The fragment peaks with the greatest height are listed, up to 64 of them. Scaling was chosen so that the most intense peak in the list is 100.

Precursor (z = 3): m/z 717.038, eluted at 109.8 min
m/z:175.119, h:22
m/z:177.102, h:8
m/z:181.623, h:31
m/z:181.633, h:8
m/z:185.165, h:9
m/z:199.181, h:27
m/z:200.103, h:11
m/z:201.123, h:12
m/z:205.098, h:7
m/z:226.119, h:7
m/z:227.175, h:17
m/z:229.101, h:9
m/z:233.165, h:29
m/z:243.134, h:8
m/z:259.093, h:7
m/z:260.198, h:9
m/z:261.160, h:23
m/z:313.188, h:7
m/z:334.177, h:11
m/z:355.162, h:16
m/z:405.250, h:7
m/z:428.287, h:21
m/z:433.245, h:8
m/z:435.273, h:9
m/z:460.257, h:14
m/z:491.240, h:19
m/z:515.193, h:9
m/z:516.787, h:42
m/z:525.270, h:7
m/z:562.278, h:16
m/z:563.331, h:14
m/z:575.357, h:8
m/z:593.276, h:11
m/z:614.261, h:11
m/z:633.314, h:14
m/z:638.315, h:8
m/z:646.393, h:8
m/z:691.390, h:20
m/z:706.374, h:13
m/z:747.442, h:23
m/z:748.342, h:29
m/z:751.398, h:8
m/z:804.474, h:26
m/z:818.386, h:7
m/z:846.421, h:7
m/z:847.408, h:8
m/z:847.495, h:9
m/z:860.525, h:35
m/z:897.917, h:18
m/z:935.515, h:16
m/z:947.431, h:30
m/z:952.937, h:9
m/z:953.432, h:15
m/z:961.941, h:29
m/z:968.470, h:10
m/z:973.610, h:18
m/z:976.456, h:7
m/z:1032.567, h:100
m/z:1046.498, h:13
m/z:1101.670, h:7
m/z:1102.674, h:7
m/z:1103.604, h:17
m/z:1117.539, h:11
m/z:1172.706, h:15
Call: LGYVC[+57.0215]PQEVAPMLQQFIR
Match confidence: confident
Mods: carbamidomethylation on C5; Molecular formula: C97H153N25O26S2; Monoisotopic mass: 2148.0860 Da; Intensity explained: 39%; Order taken from the database: L1-Y3, P6-Q7, F16-I17
Matched peaks:
m/z:175.119, h:22, ann:y1
m/z:177.102, h:8, ann:none
m/z:181.623, h:31, ann:none
m/z:181.633, h:8, ann:none
m/z:185.165, h:9, ann:none
m/z:199.181, h:27, ann:none
m/z:200.103, h:11, ann:none
m/z:201.123, h:12, ann:none
m/z:205.098, h:7, ann:none
m/z:226.119, h:7, ann:none
m/z:227.175, h:17, ann:none
m/z:229.101, h:9, ann:none
m/z:233.165, h:29, ann:none
m/z:243.134, h:8, ann:none
m/z:259.093, h:7, ann:none
m/z:260.198, h:9, ann:none
m/z:261.160, h:23, ann:none
m/z:313.188, h:7, ann:none
m/z:334.177, h:11, ann:b3
m/z:355.162, h:16, ann:int(PQE)
m/z:405.250, h:7, ann:a4
m/z:428.287, h:21, ann:none
m/z:433.245, h:8, ann:b4
m/z:435.273, h:9, ann:y3
m/z:460.257, h:14, ann:none
m/z:491.240, h:19, ann:none
m/z:515.193, h:9, ann:int(C[+57.0215]PQE)
m/z:516.787, h:42, ann:y8 2+
m/z:525.270, h:7, ann:int(PQEVA)
m/z:562.278, h:16, ann:none
m/z:563.331, h:14, ann:y4
m/z:575.357, h:8, ann:none
m/z:593.276, h:11, ann:b5
m/z:614.261, h:11, ann:none
m/z:633.314, h:14, ann:none
m/z:638.315, h:8, ann:none
m/z:646.393, h:8, ann:none
m/z:691.390, h:20, ann:y5
m/z:706.374, h:13, ann:none
m/z:747.442, h:23, ann:none
m/z:748.342, h:29, ann:none
m/z:751.398, h:8, ann:none
m/z:804.474, h:26, ann:y6
m/z:818.386, h:7, ann:b7
m/z:846.421, h:7, ann:none
m/z:847.408, h:8, ann:none
m/z:847.495, h:9, ann:none
m/z:860.525, h:35, ann:none
m/z:897.917, h:18, ann:none
m/z:935.515, h:16, ann:y7
m/z:947.431, h:30, ann:b8
m/z:952.937, h:9, ann:none
m/z:953.432, h:15, ann:none
m/z:961.941, h:29, ann:none
m/z:968.470, h:10, ann:none
m/z:973.610, h:18, ann:none
m/z:976.456, h:7, ann:none
m/z:1032.567, h:100, ann:y8
m/z:1046.498, h:13, ann:b9
m/z:1101.670, h:7, ann:none
m/z:1102.674, h:7, ann:none
m/z:1103.604, h:17, ann:y9
m/z:1117.539, h:11, ann:b10
m/z:1172.706, h:15, ann:none

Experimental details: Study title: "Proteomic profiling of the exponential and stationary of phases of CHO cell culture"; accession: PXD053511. The specimen is from Cricetulus griseus. Sample details: strain: CHO-K1GS (non-antibody producing); material: cell pellet; medium: CD FortiCHO with 4 mM L-glutamine; treatment: cycloheximide before harvest; dose: 100 µg/ml for 5 min; time: 96 h (exponential phase). Protein cleavage by trypsin. Instrument: Orbitrap Eclipse (fragmentation by HCD).